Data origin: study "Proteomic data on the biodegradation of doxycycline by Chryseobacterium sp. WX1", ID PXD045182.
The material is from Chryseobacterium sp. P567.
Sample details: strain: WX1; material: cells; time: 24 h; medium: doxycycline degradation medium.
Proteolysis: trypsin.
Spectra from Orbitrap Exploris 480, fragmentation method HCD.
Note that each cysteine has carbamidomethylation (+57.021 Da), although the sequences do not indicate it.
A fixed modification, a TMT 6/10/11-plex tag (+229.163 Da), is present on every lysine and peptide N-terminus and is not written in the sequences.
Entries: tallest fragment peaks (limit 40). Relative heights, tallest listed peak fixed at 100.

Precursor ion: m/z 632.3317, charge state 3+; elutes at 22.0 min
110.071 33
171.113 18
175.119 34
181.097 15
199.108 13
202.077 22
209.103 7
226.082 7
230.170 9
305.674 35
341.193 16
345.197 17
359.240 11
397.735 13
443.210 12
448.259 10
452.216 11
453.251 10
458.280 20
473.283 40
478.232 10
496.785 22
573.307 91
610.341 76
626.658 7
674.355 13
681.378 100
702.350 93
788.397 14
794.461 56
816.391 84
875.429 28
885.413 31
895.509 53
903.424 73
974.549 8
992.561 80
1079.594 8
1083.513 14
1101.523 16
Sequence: DLDENSPTLAHNAIR, probability 0.99
Modifications: only the fixed ones | Molecular formula: C77[13C]4H132N23[15N]O28 | Explained intensity: 94% | Bond coverage: 13 of 14 | Residues the ladder does not order: A13-I14
Fragment assignments: 110.071 -> Imm-H | 171.113 -> internal PT-CO | 175.119 -> y1 | 181.097 -> internal PT-H2O | 199.108 -> internal PT | 209.103 -> internal AH | 230.170 -> intact tag | 305.674 -> y5(2+) | 341.193 -> y6(2+) | 345.197 -> b1 | 359.240 -> y3 | 397.735 -> y7(2+) | 448.259 -> y8(2+) | 458.280 -> b2 | 473.283 -> y4 | 496.785 -> y9(2+) | 573.307 -> b3 | 610.341 -> y5 | 626.658 -> precursor-NH3(3+) | 674.355 -> a4 | 681.378 -> y6 | 702.350 -> b4 | 788.397 -> a5 | 794.461 -> y7 | 816.391 -> b5 | 875.429 -> a6 | 885.413 -> b6-H2O | 895.509 -> y8 | 903.424 -> b6 | 974.549 -> y9-H2O | 992.561 -> y9 | 1079.594 -> y10 | 1083.513 -> b8-H2O | 1101.523 -> b8